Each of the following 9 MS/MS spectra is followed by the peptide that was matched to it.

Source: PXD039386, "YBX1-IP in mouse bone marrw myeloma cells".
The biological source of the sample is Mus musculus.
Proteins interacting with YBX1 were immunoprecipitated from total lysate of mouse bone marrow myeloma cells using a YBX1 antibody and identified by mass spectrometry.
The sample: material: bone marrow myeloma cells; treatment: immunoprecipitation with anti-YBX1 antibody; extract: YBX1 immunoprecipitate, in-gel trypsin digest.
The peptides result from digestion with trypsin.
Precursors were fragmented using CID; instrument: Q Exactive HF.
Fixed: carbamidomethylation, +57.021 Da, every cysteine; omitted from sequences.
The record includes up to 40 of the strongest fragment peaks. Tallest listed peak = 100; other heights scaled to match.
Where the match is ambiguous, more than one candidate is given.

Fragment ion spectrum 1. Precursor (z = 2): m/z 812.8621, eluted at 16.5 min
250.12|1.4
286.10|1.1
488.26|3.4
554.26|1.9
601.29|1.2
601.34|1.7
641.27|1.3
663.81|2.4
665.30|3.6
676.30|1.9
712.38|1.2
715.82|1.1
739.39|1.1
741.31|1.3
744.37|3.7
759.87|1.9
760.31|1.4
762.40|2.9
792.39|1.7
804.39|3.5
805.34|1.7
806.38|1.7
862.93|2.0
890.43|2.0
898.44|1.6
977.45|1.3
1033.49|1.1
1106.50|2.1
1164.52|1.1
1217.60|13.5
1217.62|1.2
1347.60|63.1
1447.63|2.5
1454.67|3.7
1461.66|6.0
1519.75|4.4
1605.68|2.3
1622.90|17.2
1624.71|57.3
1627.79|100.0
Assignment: YNPGSESECIGHFK
Estimated confidence: very high, 99%
Other possibilities: none
What each peak is:
y12	1347.60
parent	1624.71
y13	1461.66
y12-H2O++	665.30
y4	488.26
y9	1106.50
y7	890.43
y5	601.34
a2	250.12
y8	977.45

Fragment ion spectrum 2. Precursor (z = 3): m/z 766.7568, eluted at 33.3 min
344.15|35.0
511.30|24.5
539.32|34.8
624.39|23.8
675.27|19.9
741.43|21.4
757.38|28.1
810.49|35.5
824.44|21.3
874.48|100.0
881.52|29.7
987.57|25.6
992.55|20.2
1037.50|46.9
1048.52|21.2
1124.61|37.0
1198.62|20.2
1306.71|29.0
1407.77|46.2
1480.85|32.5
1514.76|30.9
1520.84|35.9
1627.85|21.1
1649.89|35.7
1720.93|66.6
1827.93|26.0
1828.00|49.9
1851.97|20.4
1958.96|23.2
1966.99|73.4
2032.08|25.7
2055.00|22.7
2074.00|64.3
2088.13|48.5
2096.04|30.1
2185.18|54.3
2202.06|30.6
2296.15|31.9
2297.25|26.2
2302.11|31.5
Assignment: LPPYPYSPPSLVIPTHPPTPK
Estimated confidence: high, 90%
Other possibilities: none
What each peak is:
y8	874.48
y20	2185.18
y17	1828.00
y19	2088.13
y5	539.32
y14	1480.85
y9	987.57

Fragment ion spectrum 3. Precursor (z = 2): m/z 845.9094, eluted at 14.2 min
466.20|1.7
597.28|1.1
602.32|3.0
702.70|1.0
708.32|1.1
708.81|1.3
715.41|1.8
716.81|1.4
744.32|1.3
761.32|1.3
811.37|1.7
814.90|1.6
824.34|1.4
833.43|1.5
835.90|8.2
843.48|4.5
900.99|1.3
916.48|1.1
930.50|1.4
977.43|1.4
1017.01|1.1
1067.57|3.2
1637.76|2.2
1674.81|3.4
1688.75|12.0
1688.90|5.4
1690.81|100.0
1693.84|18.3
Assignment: SSYASQHSQLGQELR
Estimated confidence: high, 90%
Other possibilities: none
What each peak is:
parent	1690.81
y7	843.48
y9	1067.57
y5	602.32
y6	715.41
y8	930.50
b7	761.32

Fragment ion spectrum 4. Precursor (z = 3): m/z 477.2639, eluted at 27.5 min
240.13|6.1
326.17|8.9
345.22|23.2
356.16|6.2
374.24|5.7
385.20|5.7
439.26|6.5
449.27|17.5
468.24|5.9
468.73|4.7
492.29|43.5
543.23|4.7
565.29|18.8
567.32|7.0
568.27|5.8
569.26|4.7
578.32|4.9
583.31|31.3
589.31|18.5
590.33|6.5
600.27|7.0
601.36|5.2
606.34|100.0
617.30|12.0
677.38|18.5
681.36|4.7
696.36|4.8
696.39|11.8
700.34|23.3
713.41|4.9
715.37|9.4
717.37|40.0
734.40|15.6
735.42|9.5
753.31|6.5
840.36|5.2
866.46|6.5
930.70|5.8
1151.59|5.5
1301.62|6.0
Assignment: EKPIDLQNFGLR
Estimated confidence: high, 90%
Other possibilities: none
What each peak is:
y5	606.34
y4	492.29
y6-NH3	717.37
b5	583.31
y3	345.22
b5-H2O	565.29
y5-NH3	589.31
y6	734.40
b6	696.39
internal-PID	326.17
internal-PIDLQ	567.32
internal-PIDL	439.26
b2-H2O	240.13
y10-NH3++	578.32
internal-PIDLQN	681.36

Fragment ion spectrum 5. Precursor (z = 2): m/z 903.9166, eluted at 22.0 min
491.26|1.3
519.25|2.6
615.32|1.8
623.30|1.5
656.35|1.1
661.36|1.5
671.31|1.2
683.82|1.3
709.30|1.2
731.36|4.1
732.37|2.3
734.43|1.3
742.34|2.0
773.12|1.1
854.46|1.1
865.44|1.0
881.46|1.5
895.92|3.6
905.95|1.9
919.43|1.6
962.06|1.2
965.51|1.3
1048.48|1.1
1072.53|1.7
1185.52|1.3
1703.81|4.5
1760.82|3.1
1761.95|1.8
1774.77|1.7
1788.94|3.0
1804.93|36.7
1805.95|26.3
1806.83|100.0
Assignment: FFQQAHEWVDEGSAR
Estimated confidence: high, 90%
Other possibilities: none
What each peak is:
y5	519.25
b6-NH3	742.34
y8	919.43
y12-H2O++	683.82
y10	1185.52
b11++	709.30
y9	1048.48

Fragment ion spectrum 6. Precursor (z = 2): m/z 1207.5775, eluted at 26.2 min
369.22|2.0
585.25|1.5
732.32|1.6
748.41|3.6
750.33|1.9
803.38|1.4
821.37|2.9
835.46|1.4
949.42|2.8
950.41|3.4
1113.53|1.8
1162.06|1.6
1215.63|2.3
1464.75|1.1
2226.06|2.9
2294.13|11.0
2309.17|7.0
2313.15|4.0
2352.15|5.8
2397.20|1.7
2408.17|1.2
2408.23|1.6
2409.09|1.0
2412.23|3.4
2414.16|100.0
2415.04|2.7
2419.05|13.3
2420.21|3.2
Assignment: TSPDTTFAEPTCLSASPPNAPPR
Estimated confidence: high, 90%
Other possibilities: none
What each peak is:
y7	748.41
b9	950.41
b8	821.37
y21	2226.06
y3	369.22
b7	750.33
y21++	1113.53
b7-H2O	732.32
b6-H2O	585.25
y8	835.46
y14	1464.75

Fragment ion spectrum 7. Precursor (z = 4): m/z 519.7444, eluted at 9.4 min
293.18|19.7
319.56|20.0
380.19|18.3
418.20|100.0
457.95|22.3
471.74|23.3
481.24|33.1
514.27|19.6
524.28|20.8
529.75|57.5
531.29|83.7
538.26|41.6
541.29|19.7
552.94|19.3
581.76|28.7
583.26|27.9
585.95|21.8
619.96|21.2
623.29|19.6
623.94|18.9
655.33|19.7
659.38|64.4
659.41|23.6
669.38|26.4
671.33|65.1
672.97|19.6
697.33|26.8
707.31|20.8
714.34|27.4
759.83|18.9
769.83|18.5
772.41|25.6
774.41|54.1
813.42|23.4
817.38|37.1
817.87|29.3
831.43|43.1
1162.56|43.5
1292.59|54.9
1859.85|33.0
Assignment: AENKVENESDEGDKIQDR
Estimated confidence: very high, 99%
Other possibilities: none
What each peak is:
y3	418.20
y4	531.29
b6	671.33
y5	659.38
y9-NH3++	529.75
y6	774.41
y7	831.43
y9++	538.26
y14++	817.38
y10++	581.76
y7-H2O	813.42
y8-H2O++	471.74
b5-H2O	524.28

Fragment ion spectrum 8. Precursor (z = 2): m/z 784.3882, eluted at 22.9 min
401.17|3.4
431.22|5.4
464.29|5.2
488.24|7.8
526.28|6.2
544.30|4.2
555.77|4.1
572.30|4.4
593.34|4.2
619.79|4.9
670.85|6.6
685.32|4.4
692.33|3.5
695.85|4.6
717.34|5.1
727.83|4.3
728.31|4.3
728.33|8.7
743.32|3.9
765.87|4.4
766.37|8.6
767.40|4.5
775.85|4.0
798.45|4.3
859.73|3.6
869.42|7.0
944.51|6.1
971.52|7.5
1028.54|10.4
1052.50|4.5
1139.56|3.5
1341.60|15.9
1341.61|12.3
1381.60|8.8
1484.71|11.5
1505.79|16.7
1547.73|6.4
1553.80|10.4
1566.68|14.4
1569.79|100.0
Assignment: LISEEQM[Oxidation]QEFGIK
Estimated confidence: high, 90%
Other possibilities: none
What each peak is:
y11	1341.60
y4	464.29
y12-CH4SO++	695.85
b5	572.30
y12++	727.83
a5	544.30
y5	593.34

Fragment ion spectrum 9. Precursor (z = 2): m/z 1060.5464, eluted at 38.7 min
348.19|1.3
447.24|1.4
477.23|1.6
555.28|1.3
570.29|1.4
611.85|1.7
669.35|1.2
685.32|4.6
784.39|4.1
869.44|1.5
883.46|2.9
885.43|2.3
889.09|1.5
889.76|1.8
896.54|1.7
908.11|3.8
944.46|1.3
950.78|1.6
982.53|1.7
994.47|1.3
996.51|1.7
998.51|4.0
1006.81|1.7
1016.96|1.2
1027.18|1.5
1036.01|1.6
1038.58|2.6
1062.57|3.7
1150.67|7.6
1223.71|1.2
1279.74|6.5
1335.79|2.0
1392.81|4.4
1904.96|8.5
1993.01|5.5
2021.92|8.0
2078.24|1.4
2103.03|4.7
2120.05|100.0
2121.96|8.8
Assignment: AGSPGSEVVTLQQFLEESNK
Estimated confidence: high, 90%
Other possibilities: none
What each peak is:
parent	2120.05
y17	1904.96
b8	685.32
b9	784.39
b11	998.51
b10	885.43
y18++	996.51
y4	477.23
y8	994.47
y17-NH3++	944.46
y3	348.19